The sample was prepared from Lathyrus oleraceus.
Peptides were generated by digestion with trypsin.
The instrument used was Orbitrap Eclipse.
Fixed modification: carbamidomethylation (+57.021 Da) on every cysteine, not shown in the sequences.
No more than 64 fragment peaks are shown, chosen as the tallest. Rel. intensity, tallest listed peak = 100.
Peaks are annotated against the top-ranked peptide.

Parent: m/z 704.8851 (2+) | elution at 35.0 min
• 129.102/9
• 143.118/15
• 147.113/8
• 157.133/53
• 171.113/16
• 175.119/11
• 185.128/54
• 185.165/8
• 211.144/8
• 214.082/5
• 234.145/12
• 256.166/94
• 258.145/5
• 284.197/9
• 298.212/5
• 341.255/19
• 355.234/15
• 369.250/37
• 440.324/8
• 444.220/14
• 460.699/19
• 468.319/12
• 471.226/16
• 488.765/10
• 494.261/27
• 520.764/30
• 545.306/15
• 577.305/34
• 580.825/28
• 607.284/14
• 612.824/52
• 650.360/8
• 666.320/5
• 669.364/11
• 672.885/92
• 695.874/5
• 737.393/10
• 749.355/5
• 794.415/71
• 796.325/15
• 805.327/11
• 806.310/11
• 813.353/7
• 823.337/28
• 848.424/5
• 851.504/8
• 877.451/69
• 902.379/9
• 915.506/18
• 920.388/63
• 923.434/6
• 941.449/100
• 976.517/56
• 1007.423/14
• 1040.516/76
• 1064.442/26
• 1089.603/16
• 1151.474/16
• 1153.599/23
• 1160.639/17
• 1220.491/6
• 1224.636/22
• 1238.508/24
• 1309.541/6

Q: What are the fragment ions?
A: 147.113: y1; 234.145: y2; 494.261: y4; 650.360: y5; 737.393: y6; 794.415: y7; 941.449: y8; 471.226: y8^2; 1040.516: y9; 520.764: y9^2; 1153.599: y10; 577.305: y10^2; 1224.636: y11; 612.824: y11^2; 669.364: y12^2; 185.128: b2; 256.166: b3; 369.250: b4; 468.319: b5; 915.506: b9; 129.102: y1-H2O; 877.451: y8-CH4SO; 923.434: y8-H2O; 976.517: y9-CH4SO; 488.765: y9-CH4SO^2; 1089.603: y10-CH4SO; 545.306: y10-CH4SO^2; 1160.639: y11-CH4SO; 580.825: y11-CH4SO^2; 851.504: b9-CH4SO; 157.133: a2; 341.255: a4; 440.324: a5; 672.885: precursor-CH4SO^2; 695.874: precursor-H2O^2; 284.197: internal ALV; 298.212: internal LAL

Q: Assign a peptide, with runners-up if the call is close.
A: ALALVM[Oxidation]GSRPYSK
Certainty: confident
Next best: none close

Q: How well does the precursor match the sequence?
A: From the calculated m/z, 704.8845, an error of +0.9 ppm follows.